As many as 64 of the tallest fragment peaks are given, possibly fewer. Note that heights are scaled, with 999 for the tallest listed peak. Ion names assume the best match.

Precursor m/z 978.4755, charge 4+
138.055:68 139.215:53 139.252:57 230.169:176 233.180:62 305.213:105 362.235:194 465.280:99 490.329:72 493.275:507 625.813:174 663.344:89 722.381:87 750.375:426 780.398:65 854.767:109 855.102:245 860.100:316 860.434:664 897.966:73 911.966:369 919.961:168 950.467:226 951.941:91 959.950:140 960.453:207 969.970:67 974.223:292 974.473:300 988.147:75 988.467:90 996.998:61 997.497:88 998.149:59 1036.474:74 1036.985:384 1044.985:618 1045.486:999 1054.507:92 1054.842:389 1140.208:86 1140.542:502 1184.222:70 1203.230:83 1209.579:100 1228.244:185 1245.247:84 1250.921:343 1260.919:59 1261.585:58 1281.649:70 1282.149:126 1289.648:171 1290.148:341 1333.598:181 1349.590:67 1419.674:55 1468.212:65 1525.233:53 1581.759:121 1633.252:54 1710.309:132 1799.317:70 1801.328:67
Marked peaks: 780.40 y8, 950.47 y10 +P[Oxidation]G, 625.81 y13++ +SGR, 959.95 y20++, 988.47 y21++ +G, 1036.99 y22++ +P, 1281.65 y24++ +GK[TMTpro], 854.77 y24+++, 1054.51 y31+++, 1140.21 y34+++ +P[Oxidation]GS, 362.24 b1 +[TMTpro]-G, 493.28 b2 +M, 663.34 b4 +P[Oxidation]G, 750.38 b5 +S, 1349.59 b12, 919.96 b14++ +GK[TMTpro], 997.00 b16++ +PG, 465.28 a2, 722.38 a5, 974.22 prec-NH3++++, 305.21 whole tag, 855.10 y24+++ isotope, 960.45 y20++ isotope, 974.47 prec-NH3++++ isotope, 997.50 b16++ isotope, 1282.15 y24++ isotope
Best candidate: [TMTpro]-GMP[Oxidation]GSP[Oxidation]GGP[Oxidation]GSDGK[TMTpro]PGPP[Oxidation]GSQGESGRP[Oxidation]GPP[Oxidation]GPSGPR
Reliability: less likely, 15%
Runners-up: [TMTpro]-GMP[Oxidation]GSP[Oxidation]GGPGSDGK[TMTpro]P[Oxidation]GPP[Oxidation]GSQGESGRP[Oxidation]GPP[Oxidation]GPSGPR [less likely, 10%]; [TMTpro]-GMP[Oxidation]GSPGGP[Oxidation]GSDGK[TMTpro]P[Oxidation]GPP[Oxidation]GSQGESGRP[Oxidation]GPP[Oxidation]GPSGPR [less likely, 10%]
Precursor neutral mass: 3909.873 Da

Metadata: The specimen is from Homo sapiens. Protease for the digest: trypsin. The instrument in this experiment was Orbitrap Exploris 480; ions were fragmented by HCD.